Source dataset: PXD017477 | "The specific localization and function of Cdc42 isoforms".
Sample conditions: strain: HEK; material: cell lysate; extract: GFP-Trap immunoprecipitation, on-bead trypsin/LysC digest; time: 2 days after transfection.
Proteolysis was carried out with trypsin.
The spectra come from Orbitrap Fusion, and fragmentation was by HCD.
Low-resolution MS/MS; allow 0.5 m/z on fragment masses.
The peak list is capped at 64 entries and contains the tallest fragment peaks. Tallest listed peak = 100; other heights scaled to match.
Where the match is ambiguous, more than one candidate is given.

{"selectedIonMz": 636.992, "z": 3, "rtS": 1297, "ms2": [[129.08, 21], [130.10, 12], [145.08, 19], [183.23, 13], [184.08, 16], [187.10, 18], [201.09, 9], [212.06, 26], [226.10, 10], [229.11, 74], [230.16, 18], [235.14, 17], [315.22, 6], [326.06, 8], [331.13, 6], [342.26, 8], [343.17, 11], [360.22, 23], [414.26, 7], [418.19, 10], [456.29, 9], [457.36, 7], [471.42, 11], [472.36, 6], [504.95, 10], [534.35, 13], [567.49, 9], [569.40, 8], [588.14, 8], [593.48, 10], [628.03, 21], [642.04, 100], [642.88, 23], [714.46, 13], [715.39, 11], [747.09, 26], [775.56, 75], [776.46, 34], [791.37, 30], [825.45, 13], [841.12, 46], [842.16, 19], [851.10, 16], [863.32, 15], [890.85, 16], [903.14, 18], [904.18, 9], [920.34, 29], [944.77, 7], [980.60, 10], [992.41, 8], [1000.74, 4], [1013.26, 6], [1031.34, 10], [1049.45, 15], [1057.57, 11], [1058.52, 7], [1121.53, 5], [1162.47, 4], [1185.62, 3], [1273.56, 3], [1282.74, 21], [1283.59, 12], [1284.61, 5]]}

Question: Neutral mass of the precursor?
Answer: 1907.954 Da, which is the difference m/z − 1.00728 multiplied by 3.

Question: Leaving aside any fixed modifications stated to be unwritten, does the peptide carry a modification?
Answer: No modification to report.

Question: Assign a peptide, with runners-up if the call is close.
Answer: NNMGPIPKDDLNERPAK (prob. 0.99)

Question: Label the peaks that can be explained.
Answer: 129.08 y1-H2O; 201.09 a2 or y2-NH3; 212.06 b2-NH3; 229.11 b2; 315.22 y3; 342.26 b3-H2O; 343.17 b3-NH3; 360.22 b3; 414.26 y7^2; 471.42 y4; 593.48 y10^2; 642.04 y11^2; 714.46 y6; 747.09 y13^2; 775.56 y14^2; 841.12 y15^2; 1057.57 y9; 1058.52 y9 13C; 1185.62 y10; 1282.74 y11; 1283.59 y11 13C

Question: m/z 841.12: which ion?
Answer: The signal at m/z 841.12 is annotated y15^2: the last 15 residues (MGPIPKDDLNERPAK), charge 2+.

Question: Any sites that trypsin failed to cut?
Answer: 1, C-terminal to K8.